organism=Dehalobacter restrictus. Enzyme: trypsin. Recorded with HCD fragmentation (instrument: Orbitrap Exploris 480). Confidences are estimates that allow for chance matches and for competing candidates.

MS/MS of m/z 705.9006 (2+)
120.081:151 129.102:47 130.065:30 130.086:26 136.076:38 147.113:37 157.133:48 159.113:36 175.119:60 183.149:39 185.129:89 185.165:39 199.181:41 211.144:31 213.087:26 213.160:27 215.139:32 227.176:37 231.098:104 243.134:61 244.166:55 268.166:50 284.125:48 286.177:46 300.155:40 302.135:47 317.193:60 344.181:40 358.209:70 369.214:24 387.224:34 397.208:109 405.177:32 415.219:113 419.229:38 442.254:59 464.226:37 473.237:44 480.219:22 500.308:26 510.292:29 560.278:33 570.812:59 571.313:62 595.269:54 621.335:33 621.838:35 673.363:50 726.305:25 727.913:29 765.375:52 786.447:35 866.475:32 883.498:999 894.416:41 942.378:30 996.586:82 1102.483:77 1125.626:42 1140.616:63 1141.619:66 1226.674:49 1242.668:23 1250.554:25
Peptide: IATQ[Deamidated]IPLLQDAAR (firm)
Modified residues: deamidation on Q4
Chemical formula: C62H107N17O20
Theoretical neutral mass: 1409.7878 Da
Precursor mass error: -0.8 ppm
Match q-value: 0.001
Observed mass: 1409.787 Da
Order taken from the database: I1-A2, Q9-D10
Annotated peaks: 883.498: y8 | 415.219: b4 | 397.208: b4-H2O | 231.098: int TQ[Deamidated] | 185.129: b2 | 996.586: y9 | 243.134: int Q[Deamidated]I | 175.119: y1 | 317.193: y3 | 442.254: y8²⁺ | 268.166: b3-H2O | 673.363: y6 | 1226.674: y11 | 157.133: a2 | 284.125: int ATQ[Deamidated]-H2O | 302.135: int ATQ[Deamidated] | 286.177: b3 | 1125.626: y10 | 199.181: int LL-CO | 344.181: int TQ[Deamidated]I | 183.149: int IP-CO | 227.176: int LL | 786.447: y7 | 387.224: a4 | 560.278: y5 | 215.139: int Q[Deamidated]I-CO | 866.475: y8-NH3 | 211.144: int IP | 510.292: b5-H2O | 213.087: int TQ[Deamidated]-H2O